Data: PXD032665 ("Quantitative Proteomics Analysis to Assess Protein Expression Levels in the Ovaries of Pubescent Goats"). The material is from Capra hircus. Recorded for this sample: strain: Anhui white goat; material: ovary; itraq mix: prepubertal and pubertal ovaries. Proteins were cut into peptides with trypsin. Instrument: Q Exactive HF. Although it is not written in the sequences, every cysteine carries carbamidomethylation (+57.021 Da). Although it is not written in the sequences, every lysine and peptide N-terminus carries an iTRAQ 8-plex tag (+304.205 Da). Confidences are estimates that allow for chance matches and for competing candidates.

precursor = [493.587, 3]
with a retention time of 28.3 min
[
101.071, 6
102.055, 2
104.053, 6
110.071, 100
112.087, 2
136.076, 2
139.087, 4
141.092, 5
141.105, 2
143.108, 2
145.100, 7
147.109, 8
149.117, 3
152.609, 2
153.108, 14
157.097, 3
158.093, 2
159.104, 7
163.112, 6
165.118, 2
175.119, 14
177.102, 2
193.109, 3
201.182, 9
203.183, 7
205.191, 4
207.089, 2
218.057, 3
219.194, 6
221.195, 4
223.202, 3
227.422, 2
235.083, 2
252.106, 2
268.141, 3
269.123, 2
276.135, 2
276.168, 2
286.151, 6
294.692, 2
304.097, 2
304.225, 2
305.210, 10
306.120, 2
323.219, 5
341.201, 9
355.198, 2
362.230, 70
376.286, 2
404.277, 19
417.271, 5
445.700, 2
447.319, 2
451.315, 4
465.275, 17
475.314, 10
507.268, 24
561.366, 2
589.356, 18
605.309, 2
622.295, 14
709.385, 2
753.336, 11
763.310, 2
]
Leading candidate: VANHMDGFQR
Confidence: 99%
Formula: C56[13C]7H99N20[15N]O18S
From protein: Phosphatidylinositol-3-phosphatase SAC1 (SACM1L, A0A452F592)
Location: 281-290
Organism: Capra hircus
Order not shown by the fragments: G7-Q9
Annotation: immonium Q (101.07), immonium M (104.05), immonium H (110.07), immonium R-NH3 (112.09), y1-NH3+ (158.09), y1+ (175.12), internal-FQ (276.14), y2-NH3+ (286.15), internal-MDG (304.10), b4-NH3++ (355.20), a1+ (376.29), b1+ (404.28), y7++ (445.70), a2+ (447.32), b2+ (475.31), y4+ (507.27), a3+ (561.37), b3+ (589.36), y5+ (622.30), y6+ (753.34)